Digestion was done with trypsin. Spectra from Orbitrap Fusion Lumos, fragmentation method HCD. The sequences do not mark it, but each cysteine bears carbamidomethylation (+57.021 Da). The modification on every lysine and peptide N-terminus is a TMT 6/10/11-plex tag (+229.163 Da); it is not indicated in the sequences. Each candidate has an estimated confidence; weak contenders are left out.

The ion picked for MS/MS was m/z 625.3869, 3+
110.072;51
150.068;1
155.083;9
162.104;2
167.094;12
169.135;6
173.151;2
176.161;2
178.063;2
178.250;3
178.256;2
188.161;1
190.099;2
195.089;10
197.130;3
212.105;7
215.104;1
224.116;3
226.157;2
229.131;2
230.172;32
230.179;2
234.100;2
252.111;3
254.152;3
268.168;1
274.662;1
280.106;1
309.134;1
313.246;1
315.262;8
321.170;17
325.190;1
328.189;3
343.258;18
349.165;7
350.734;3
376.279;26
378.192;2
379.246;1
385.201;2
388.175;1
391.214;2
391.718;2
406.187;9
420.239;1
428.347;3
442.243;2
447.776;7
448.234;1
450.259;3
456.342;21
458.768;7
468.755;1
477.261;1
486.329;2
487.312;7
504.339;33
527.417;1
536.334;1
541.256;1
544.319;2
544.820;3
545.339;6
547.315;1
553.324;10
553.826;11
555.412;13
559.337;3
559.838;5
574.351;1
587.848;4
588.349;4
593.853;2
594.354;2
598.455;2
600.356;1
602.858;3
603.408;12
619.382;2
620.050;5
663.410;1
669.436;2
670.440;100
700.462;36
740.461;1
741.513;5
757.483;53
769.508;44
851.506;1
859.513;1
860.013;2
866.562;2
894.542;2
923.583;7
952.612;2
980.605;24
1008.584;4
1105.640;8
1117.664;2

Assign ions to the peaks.
  376.279 y1 +K
  504.339 y2 +Q
  603.408 y3 +V
  700.462 y4 +P
  350.734 y4++
  757.483 y5 +G
  379.246 y5++
  894.542 y6 +H
  447.776 y6++
  1008.584 y8 +GG
  1105.640 y9 +P
  553.324 y9++
  602.858 y10++ +V
  343.258 b1 +L
  456.342 b2 +L
  555.412 b3 +V
  670.440 b4 +D
  769.508 b5 +V
  866.562 b6 +P
  923.583 b7 +G
  980.605 b8 +G
  1117.664 b9 +H
  559.337 b9++
  587.848 b10++ +G
  486.329 y2-H2O
  487.312 y2-NH3
  740.461 y5-NH3
  315.262 a1
  428.347 a2
  527.417 a3
  741.513 a5
  952.612 a8
  619.382 parent-H2O+++
  155.083 PG internal
  167.094 GH-CO internal
  169.135 VP-CO internal
  195.089 GH internal
  197.130 VP internal
  212.105 PGG internal
  215.104 VD internal
  252.111 GGH internal
  254.152 VPG internal
  309.134 GGHG internal
  325.190 PVQ internal
  328.189 LVD internal
  349.165 PGGH internal
  391.214 HGPV internal
  406.187 PGGHG internal
  110.072 H immonium
  230.172 cleaved tag
  553.826 y9++ 13C
  588.349 b10++ 13C

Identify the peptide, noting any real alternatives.
LLVDVPGGHGPVQK
Certainty: 99%

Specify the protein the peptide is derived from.
Molybdopterin molybdenumtransferase (Dhaf_4098, B8FTL5), residues 376 to 389.

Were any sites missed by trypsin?
Count: 0.